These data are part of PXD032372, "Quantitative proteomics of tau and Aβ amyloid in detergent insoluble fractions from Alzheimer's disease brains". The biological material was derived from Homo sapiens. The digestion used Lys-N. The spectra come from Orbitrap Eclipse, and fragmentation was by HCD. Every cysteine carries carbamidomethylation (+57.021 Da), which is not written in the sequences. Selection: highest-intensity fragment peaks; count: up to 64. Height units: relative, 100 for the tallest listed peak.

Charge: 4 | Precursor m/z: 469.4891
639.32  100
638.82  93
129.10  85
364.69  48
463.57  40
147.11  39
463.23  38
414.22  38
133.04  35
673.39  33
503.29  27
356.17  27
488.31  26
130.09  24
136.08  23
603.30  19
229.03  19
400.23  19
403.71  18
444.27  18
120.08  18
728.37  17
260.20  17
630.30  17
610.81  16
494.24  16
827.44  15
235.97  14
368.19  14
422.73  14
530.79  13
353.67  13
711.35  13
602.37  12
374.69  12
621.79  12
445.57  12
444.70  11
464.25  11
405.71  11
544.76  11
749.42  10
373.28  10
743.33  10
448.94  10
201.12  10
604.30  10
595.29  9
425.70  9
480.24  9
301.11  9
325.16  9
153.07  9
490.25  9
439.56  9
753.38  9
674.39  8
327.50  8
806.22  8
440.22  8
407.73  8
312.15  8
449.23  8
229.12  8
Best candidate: KDRVNDVCTNGQDLIK (confidence 0.99)
Formula: C76H131N25O28S
Precursor error: -2.3 ppm
Measured neutral mass: 1873.927 Da
Annotation:
147.11 → y1
260.20 → y2
373.28 → y3
488.31 → y4
673.39 → y6
400.23 → b3
728.37 → b6
364.69 → b6++
827.44 → b7
414.22 → b7++
494.24 → b8++
544.76 → b9++
630.30 → b11++
129.10 → y1-H2O
130.09 → y1-NH3
711.35 → b6-NH3
356.17 → b6-NH3++
405.71 → b7-NH3++
743.33 → b13-NH3++
301.11 → int(GQD)
133.04 → imm C(cam)